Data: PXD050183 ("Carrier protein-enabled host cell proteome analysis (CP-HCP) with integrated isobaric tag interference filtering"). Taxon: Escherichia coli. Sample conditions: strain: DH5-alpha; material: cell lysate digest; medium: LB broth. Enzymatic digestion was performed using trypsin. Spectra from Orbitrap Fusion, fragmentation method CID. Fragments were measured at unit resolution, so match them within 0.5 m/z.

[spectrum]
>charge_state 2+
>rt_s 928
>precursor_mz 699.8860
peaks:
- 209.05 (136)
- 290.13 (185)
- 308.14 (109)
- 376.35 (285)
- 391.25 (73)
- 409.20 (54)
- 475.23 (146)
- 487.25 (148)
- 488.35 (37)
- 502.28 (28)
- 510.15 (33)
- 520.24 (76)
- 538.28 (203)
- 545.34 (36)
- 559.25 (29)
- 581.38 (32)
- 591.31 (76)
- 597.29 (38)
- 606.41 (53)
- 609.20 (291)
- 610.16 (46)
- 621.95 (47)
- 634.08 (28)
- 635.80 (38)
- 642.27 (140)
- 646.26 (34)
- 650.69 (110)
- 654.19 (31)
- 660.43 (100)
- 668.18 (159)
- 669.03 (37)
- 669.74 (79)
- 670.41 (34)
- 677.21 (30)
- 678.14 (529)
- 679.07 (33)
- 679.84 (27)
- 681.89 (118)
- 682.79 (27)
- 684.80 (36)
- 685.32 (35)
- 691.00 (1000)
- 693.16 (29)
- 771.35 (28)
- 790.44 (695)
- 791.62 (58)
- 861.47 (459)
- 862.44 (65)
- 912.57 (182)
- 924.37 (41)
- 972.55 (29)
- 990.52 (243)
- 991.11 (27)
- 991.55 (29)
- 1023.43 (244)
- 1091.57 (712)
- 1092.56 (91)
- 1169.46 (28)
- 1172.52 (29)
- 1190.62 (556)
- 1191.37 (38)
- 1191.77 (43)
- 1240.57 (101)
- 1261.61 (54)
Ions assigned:
* 691.00 = parent-H2O++
* 1091.57 = y8
* 790.44 = y5
* 1190.62 = y9
* 861.47 = y6
* 609.20 = b6
* 376.35 = y1
* 1023.43 = b10
* 990.52 = y7
* 538.28 = b5
* 290.13 = b3-H2O
* 475.23 = y2
* 209.05 = b2
* 308.14 = b3
* 1092.56 = y8 iso1
* 520.24 = b5-H2O
* 591.31 = b6-H2O
* 391.25 = b4-H2O
* 862.44 = y6 iso1
* 791.62 = y5 iso1
* 1261.61 = y10
* 409.20 = b4
* 606.41 = y3
* 610.16 = b6 iso1
* 924.37 = b9
* 685.32 = y4-H2O
* 972.55 = y7-H2O
Assignment: HAVTEASPMVK[TMT6plex]
Reliability: near certain
Runners-up: none
Formula: C58[13C]4H104N15[15N]O18S; Theoretical neutral mass: 1397.7540 Da; Matched intensity: 70%; Backbone bonds with an ion: 9 of 10; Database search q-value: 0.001; Species: Escherichia coli; Order not fixed by the main ion series: S7-P8